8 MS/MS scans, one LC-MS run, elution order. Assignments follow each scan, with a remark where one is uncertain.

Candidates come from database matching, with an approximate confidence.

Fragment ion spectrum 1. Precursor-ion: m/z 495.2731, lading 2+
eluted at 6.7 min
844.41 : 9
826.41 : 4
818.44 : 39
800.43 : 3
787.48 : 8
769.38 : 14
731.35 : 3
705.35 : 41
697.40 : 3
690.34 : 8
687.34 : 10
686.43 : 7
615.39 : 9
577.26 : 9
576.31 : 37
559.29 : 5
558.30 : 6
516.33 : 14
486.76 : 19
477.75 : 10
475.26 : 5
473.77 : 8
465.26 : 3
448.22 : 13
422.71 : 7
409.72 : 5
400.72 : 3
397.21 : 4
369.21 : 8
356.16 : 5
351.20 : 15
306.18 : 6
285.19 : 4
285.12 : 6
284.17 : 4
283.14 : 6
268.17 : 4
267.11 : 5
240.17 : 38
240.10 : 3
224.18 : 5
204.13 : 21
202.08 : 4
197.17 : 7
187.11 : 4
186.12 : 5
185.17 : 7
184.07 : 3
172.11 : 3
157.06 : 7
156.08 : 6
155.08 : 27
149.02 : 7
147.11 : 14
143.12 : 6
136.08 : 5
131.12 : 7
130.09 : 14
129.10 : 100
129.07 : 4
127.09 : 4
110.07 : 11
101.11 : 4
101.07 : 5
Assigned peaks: {"101.11": "imm. K", "129.10": "y1-H2O", "130.09": "y1-NH3", "147.11": "y1", "172.11": "b1", "186.12": "y2-H2O", "187.11": "y2-NH3", "204.13": "y2", "268.17": "b2-NH3", "285.19": "b2", "397.21": "b3-NH3", "400.72": "y7-H2O^2", "409.72": "y7^2", "475.26": "y4", "486.76": "p-NH3^2", "558.30": "y5-H2O", "559.29": "y5-NH3", "576.31": "y5", "687.34": "y6-H2O", "705.35": "y6", "769.38": "b6-NH3", "800.43": "y7-H2O", "818.44": "y7", "826.41": "b7-NH3"}
Top hit: (carb)-KIETRDGK, good

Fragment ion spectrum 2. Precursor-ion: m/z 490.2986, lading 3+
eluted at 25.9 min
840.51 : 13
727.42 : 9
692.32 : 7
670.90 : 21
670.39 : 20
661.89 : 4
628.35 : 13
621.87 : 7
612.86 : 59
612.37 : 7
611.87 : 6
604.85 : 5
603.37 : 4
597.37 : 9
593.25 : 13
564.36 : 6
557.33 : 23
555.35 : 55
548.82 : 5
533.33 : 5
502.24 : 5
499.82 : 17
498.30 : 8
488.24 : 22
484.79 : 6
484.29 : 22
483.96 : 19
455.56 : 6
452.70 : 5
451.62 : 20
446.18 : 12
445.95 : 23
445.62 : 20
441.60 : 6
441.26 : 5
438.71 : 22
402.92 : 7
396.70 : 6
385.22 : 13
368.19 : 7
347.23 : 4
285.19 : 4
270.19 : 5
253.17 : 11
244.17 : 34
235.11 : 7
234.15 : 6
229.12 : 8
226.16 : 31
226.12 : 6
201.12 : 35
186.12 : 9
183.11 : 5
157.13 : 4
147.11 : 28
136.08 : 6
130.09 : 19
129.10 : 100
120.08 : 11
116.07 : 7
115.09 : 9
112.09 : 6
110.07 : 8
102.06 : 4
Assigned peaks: {"112.09": "imm. R-NH3", "129.10": "y1-H2O", "130.09": "y1-NH3", "147.11": "y1", "201.12": "a2", "226.16": "y2-H2O", "229.12": "b2", "244.17": "y2", "368.19": "b3-NH3", "385.22": "b3", "451.62": "y12^3", "483.96": "p-H2O^3", "484.29": "p-H2O^3+i", "484.79": "b8^2", "498.30": "b4", "533.33": "y10-H2O^2", "548.82": "b10^2", "597.37": "b5", "611.87": "y11-NH3^2", "612.37": "y11-NH3^2+i", "612.86": "b11^2"}
Top hit: DLRLVTNRAGKPK at M+1, firm

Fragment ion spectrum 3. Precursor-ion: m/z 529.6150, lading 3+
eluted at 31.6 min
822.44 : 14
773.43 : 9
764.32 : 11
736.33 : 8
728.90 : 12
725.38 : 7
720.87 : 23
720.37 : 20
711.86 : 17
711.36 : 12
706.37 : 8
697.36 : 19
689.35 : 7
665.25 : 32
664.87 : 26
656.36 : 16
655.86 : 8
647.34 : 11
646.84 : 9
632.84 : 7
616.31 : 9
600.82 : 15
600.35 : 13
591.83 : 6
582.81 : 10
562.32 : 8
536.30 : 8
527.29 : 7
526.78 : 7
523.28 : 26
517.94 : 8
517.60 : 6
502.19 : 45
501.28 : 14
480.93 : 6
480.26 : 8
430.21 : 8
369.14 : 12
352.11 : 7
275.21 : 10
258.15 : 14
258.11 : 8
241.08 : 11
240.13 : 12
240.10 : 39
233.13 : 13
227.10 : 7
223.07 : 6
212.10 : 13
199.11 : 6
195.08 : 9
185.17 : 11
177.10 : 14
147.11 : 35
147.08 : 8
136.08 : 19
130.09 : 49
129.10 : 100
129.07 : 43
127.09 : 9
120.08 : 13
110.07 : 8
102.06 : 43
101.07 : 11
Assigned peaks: {"101.07": "imm. Q", "102.06": "a1", "129.10": "y1-H2O", "130.09": "y1-NH3", "147.11": "y1", "240.10": "b2-H2O", "241.08": "b2-NH3", "258.11": "b2", "258.15": "y2-H2O", "369.14": "b3-H2O", "523.28": "p-H2O^3", "527.29": "b8^2", "582.81": "b9-H2O^2", "591.83": "y9-NH3^2", "600.35": "y9^2", "646.84": "b10-H2O^2", "647.34": "b10-NH3^2", "656.36": "y10-NH3^2", "664.87": "y10^2", "711.36": "b11-H2O^2", "711.86": "b11-NH3^2", "720.37": "b11^2", "720.87": "b11^2+i", "728.90": "y11^2"}
Top hit: EQELQRLREQEK at M+1, firm

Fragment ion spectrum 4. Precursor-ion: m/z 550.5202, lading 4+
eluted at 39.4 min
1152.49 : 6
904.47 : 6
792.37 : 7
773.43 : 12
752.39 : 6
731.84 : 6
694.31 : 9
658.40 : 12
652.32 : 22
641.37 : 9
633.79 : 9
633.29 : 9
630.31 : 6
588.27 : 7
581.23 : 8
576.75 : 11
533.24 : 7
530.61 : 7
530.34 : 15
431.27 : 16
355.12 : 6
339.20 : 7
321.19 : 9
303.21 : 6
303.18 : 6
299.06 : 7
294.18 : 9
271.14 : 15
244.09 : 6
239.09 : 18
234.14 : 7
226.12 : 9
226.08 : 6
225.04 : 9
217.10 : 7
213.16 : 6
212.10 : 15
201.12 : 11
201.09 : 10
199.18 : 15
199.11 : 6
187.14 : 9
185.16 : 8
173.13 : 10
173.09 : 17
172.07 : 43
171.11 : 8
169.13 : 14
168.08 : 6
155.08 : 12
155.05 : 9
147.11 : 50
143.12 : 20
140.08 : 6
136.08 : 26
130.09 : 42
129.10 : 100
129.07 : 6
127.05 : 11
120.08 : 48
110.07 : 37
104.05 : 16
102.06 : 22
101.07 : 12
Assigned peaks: {"101.07": "imm. Q", "102.06": "imm. E", "104.05": "imm. M", "110.07": "imm. H", "129.10": "y1-H2O", "130.09": "y1-NH3", "147.11": "y1", "173.09": "a2", "201.09": "b2", "303.21": "y2", "321.19": "y5-NH3^2", "431.27": "y3", "530.34": "y4", "581.23": "b5", "641.37": "y5-NH3", "658.40": "y5", "694.31": "b6", "773.43": "y6", "904.47": "y7"}
Top hit: AENHELKVEEN(deam)MDQVQRK at M+1, tentative; or AENHELKVEENMDQVQRK at M+2, tentative

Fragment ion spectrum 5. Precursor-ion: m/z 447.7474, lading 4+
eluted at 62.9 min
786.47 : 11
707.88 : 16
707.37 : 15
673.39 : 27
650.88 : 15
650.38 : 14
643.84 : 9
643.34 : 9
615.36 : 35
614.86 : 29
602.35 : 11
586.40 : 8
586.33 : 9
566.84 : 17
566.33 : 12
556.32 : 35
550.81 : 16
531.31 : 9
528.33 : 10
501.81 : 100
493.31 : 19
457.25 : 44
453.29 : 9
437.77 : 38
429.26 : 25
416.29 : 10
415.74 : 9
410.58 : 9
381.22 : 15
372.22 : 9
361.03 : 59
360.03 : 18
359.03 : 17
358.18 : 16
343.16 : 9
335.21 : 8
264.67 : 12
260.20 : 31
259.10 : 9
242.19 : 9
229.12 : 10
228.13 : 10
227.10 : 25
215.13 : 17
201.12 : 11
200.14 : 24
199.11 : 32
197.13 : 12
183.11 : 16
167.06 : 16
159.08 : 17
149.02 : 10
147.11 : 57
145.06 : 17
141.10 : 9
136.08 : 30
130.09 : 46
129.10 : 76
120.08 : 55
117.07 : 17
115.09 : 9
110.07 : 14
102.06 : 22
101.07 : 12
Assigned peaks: {"102.06": "imm. E", "117.07": "a2", "129.10": "y1-H2O", "130.09": "y1-NH3", "136.08": "imm. Y", "145.06": "b2", "147.11": "y1", "200.14": "y3-NH3^2", "242.19": "y2-H2O", "259.10": "b3", "260.20": "y2", "343.16": "int NLD", "453.29": "y7^2", "501.81": "y8^2", "566.33": "y9^2", "566.84": "y9^2+i", "586.40": "y5", "614.86": "y10^2", "615.36": "y10^2+i", "650.38": "y11^2", "650.88": "y11^2+i"}
Top hit: GSNLDAPEPYRIGRIK at M+2, firm

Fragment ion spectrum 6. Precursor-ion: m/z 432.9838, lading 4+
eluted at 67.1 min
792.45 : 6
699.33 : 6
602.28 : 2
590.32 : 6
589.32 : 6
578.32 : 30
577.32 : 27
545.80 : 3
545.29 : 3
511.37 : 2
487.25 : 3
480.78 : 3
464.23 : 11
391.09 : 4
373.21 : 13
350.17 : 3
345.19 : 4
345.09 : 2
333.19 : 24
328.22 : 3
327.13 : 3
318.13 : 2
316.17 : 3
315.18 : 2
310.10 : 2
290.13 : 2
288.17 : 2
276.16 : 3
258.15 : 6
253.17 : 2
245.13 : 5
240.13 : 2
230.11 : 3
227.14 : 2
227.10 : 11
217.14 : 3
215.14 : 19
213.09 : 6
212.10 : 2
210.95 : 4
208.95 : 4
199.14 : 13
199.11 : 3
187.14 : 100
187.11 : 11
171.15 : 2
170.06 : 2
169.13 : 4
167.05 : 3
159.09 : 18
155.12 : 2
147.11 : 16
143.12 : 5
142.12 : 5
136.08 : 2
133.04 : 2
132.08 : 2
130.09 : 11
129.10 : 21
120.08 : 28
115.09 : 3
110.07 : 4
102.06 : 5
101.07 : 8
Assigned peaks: {"101.07": "imm. Q", "102.06": "imm. E", "120.08": "imm. F", "129.10": "y1-H2O", "130.09": "y1-NH3", "147.11": "y1", "187.11": "y3^2", "258.15": "y2-H2O", "276.16": "y2", "350.17": "y6^2", "373.21": "y3", "487.25": "y4", "602.28": "y5", "699.33": "y6"}
Top hit: NQELRIKFPDNPEK at M+1, good

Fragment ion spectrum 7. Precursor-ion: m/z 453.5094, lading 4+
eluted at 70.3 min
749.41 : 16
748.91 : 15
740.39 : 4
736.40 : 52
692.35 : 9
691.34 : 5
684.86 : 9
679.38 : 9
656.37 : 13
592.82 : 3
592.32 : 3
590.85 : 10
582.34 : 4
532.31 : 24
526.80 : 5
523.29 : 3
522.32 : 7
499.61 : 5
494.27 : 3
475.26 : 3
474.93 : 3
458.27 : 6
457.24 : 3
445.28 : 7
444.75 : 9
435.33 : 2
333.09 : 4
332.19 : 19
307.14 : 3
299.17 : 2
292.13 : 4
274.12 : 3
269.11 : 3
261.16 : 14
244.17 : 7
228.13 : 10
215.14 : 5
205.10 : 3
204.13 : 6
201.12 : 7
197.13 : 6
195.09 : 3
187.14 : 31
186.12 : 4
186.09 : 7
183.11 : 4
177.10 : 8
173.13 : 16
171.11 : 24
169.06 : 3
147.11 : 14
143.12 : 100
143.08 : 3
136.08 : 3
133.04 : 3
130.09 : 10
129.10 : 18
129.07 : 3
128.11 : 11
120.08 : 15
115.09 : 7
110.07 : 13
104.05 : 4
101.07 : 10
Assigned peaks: {"101.07": "imm. Q", "104.05": "imm. M", "110.07": "imm. H", "129.10": "y1-H2O", "130.09": "y1-NH3", "147.11": "y1", "173.13": "a2", "183.11": "b2-H2O", "201.12": "b2", "499.61": "y13^3", "522.32": "y9^2", "582.34": "y10-NH3^2", "590.85": "y10^2", "656.37": "y11^2", "740.39": "y13-NH3^2", "748.91": "y13^2", "749.41": "y13^2+i"}
Top hit: VTLGQMHGLLTERRAK at M+1, good

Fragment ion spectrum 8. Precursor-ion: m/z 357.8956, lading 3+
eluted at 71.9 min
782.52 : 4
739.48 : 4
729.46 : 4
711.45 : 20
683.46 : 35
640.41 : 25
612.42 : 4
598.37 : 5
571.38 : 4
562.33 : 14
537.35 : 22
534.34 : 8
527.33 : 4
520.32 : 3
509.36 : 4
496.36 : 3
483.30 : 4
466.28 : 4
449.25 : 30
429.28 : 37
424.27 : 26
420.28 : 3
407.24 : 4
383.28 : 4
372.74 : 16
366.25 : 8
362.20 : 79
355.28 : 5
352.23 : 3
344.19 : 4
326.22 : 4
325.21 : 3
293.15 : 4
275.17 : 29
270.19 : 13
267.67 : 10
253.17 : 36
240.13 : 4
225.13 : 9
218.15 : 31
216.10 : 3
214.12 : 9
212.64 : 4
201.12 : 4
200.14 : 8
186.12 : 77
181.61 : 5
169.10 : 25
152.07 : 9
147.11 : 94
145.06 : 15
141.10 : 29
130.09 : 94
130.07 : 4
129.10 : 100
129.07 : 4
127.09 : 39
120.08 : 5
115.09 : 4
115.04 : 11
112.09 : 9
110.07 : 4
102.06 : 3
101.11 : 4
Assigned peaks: {"101.11": "imm. K", "112.09": "imm. R-NH3", "129.07": "int GA", "129.10": "y1-H2O", "130.09": "y1-NH3", "145.06": "int SG", "147.11": "y1", "181.61": "y4^2", "186.12": "a2", "200.14": "y2-H2O", "201.12": "y2-NH3", "214.12": "b2", "216.10": "int SGA", "218.15": "y2", "270.19": "int LR", "275.17": "y3", "344.19": "y4-H2O", "362.20": "y4", "372.74": "y7^2", "383.28": "int LRL", "420.28": "y8-H2O^2", "429.28": "y8^2", "466.28": "b4-NH3", "483.30": "b4", "496.36": "int LRLL"}
Top hit: NVLRLLSGAK at M+1, firm

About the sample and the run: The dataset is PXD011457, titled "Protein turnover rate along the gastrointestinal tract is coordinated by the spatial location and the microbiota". The sample was prepared from Mus musculus. Enzymatic digestion was performed using trypsin. For these spectra the fragmentation method was HCD.